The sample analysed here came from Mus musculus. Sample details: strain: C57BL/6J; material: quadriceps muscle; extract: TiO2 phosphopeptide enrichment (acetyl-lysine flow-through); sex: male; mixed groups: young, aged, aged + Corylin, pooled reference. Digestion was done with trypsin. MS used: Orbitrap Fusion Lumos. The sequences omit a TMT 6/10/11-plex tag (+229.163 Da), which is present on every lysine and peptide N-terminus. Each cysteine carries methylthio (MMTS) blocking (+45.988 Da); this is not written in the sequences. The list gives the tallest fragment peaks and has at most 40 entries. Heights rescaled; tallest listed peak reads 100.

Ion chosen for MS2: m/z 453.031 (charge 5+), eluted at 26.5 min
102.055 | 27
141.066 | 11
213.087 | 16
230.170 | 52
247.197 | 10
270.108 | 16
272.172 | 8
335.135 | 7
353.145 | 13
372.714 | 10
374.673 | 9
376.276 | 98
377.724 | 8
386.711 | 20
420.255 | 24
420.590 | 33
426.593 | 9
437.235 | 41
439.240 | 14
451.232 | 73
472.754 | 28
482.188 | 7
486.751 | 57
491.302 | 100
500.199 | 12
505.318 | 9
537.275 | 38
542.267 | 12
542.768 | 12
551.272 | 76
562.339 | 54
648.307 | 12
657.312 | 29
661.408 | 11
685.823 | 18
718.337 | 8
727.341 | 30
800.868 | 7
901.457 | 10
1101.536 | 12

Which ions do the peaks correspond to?
102.06	E immonium
213.09	int. PD
230.17	whole tag
270.11	int. PDG
376.28	y1
386.71	b4^2
451.23	b5^2
486.75	b6^2
491.30	y2
500.20	int. PDGTE
542.27	b7-H2O^2
542.77	b7-H2O^2 iso1
551.27	b7^2
562.34	y3
648.31	b9-H2O^2
657.31	b9^2
661.41	y4
685.82	b10^2
727.34	b11-H2O^2
800.87	b12^2
901.46	b5
1101.54	b7

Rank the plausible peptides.
QREEQ[+0.9840]AEPDGTEVADK - good, 90% / Q[+0.9840]REEQAEPDGTEVADK - speculative, 10%
These differ only in where the modification sits.

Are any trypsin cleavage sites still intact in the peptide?
1 missed, following R2.

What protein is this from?
Myosin-2 (Myh2, G3UW82), residues 371 to 386; it is shared, with other genes numbering 5.

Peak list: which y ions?
y1, y2, y3 and y4.